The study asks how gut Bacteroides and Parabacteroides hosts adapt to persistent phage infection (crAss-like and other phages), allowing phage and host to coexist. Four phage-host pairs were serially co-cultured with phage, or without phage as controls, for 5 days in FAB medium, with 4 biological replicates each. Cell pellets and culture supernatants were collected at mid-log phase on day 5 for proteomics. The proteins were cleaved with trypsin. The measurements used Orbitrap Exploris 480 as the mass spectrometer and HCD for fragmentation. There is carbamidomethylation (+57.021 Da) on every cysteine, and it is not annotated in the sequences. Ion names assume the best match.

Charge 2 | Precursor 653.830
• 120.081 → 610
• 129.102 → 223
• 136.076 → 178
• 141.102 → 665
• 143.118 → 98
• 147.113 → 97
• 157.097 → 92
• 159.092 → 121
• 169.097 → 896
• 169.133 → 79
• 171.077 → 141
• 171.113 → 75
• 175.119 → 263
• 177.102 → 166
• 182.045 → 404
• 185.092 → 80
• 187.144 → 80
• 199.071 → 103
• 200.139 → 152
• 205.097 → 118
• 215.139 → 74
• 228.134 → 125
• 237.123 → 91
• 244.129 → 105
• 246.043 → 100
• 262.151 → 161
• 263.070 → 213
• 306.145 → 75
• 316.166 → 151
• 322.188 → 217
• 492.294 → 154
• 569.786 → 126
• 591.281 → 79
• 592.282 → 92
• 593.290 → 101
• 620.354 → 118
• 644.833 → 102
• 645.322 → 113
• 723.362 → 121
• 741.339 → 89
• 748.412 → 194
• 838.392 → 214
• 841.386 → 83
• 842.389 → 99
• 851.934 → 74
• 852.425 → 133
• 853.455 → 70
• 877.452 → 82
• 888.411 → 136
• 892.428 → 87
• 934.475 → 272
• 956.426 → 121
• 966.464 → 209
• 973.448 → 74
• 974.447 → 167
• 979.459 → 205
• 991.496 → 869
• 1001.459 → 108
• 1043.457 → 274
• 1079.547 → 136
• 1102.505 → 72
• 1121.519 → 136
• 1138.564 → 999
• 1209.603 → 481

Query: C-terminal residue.
Arginine, i.e. R.

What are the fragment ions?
[(175.119, "y1 +R"), (322.188, "y2 +F"), (492.294, "y4 +GI"), (620.354, "y5 +Q"), (748.412, "y6 +Q"), (877.452, "y7 +E"), (934.475, "y8 +G"), (991.496, "y9 +G"), (1138.564, "y10 +F"), (569.786, "y10++"), (1209.603, "y11 +A"), (169.097, "b2 +PA"), (316.166, "b3 +F"), (141.102, "a2"), (645.322, "prec-NH3++"), (143.118, "int. GI-CO"), (171.113, "int. GI"), (177.102, "int. FG-CO"), (205.097, "int. FG"), (120.081, "Imm-F")]

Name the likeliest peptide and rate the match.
{"PAFGGEQQGIFR": "99%"}

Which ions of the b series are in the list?
b2 and b3.

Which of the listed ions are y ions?
y1, y2, y4, y5, y6, y7, y8, y9, y10 and y11.

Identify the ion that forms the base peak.
m/z 1138.564: y10, the last 10 residues (FGGEQQGIFR), charge 1+.

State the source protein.
Fibrobacter succinogene major domain protein (HMPREF2531_01033, A0A139LR65, Bacteroides intestinalis), residues 205 to 216 (other genes whose proteins hold it: 2).